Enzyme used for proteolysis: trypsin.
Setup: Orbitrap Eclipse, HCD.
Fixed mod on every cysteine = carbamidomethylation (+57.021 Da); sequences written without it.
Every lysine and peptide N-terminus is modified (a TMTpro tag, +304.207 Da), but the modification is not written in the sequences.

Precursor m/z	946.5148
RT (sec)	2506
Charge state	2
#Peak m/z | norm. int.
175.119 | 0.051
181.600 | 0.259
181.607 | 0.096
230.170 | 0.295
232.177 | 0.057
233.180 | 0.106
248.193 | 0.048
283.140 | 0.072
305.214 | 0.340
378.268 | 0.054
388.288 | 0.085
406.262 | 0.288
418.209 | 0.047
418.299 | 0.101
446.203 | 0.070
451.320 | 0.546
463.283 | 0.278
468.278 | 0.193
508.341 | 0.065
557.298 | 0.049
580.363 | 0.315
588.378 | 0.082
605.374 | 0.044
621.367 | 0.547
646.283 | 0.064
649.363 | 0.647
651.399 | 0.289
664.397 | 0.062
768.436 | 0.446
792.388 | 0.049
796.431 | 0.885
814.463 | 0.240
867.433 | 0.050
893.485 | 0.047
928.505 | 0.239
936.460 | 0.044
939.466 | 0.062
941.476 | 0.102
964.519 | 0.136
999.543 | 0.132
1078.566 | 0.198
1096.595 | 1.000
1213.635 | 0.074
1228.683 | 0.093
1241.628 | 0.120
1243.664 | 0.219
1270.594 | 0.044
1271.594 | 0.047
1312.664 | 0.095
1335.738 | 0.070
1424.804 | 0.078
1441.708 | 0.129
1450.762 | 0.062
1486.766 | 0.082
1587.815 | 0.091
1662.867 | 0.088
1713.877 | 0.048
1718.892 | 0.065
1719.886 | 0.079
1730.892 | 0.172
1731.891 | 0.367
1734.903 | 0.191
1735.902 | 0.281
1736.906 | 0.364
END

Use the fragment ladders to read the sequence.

In neutral form, the 2+ precursor at m/z 946.5148 has a mass of 1891.015 Da.

y ions: C-terminus first, starting mass water plus a proton (19.018):
y1 451.320: +432.302 = K(+304.21)
y2 580.363: +129.043 = E
y3 651.399: +71.036 = A
y4 814.463: +163.064 = Y
y5 928.505: +114.042 = N
y6 999.543: +71.038 = A
y7 1096.595: +97.052 = P
y8 1243.664: +147.069 = F
y10 1486.766: +243.102 = a gap that could be D + Q, or E + N, or G + W
Going from the last y ion to the whole peptide (MH+): 405.26 = T with the terminal +304.21

b series, read from the N-terminus, beginning at a proton (1.007):
b1 406.262: +405.255 = T with the terminal +304.21
b2 463.283: +57.021 = G
b3 649.363: +186.080 = W
b4 796.431: +147.068 = F
b5 893.485: +97.054 = P
b6 964.519: +71.034 = A
b7 1078.566: +114.047 = N
b8 1241.628: +163.062 = Y
b9 1312.664: +71.036 = A
b10 1441.708: +129.044 = E
(MH+ - H2O) less the final b ion: 432.30 = K(+304.21)

TGWFPANYAEK, calculated mass 1891.013 Da, is the peptide that was matched.

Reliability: 99%
Assignments: y1+ 451.320; y2+ 580.363; y3+ 651.399; y4+ 814.463; y5+ 928.505; y6+ 999.543; y7+ 1096.595; y8+ 1243.664; y10+ 1486.766; b1+ 406.262; b2+ 463.283; b3+ 649.363; b4+ 796.431; b5+ 893.485; b6+ 964.519; b7+ 1078.566; b8+ 1241.628; b9+ 1312.664; b10+ 1441.708; a1+ 378.268; a3+ 621.367; a4+ 768.436; a8+ 1213.635; int PAN 283.140; int PANY 446.203; int PANYAE 646.283; whole tag 305.214